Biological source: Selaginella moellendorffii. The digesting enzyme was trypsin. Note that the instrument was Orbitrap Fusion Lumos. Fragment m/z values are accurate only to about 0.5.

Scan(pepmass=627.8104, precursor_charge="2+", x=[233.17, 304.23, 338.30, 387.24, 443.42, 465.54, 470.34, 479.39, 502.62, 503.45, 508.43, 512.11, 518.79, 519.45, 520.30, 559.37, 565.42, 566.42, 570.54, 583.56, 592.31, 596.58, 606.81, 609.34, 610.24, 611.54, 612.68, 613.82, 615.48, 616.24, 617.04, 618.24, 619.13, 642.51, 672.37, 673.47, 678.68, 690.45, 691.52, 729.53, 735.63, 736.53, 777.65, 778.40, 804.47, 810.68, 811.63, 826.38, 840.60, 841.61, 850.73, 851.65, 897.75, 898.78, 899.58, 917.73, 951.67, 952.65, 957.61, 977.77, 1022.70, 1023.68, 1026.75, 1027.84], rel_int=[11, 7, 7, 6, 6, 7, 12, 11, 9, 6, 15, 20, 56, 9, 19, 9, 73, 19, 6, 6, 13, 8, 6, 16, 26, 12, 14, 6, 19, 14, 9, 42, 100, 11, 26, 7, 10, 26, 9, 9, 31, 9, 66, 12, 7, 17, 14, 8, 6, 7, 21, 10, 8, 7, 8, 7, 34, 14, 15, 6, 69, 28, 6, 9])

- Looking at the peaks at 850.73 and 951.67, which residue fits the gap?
  Delta = 100.94; match: threonine (T) (residue mass 101.05).

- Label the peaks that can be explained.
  [(233.17, "b2"), (304.23, "b3"), (338.30, "y2"), (387.24, "b4-H2O"), (508.43, "y4"), (512.11, "y10(2+)"), (520.30, "b5"), (559.37, "b6-H2O"), (565.42, "y5"), (566.42, "y5+i"), (619.13, "parent-H2O(2+)"), (672.37, "b7-H2O"), (678.68, "y6"), (690.45, "b7"), (691.52, "b7+i"), (729.53, "b8-H2O"), (735.63, "y7"), (736.53, "y7+i"), (804.47, "b9"), (850.73, "y8"), (851.65, "y8+i"), (899.58, "b10-H2O"), (917.73, "b10"), (951.67, "y9"), (952.65, "y9+i"), (1022.70, "y10"), (1023.68, "y10+i")]

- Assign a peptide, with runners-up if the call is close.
  1) TMATDGIGGLYR	99%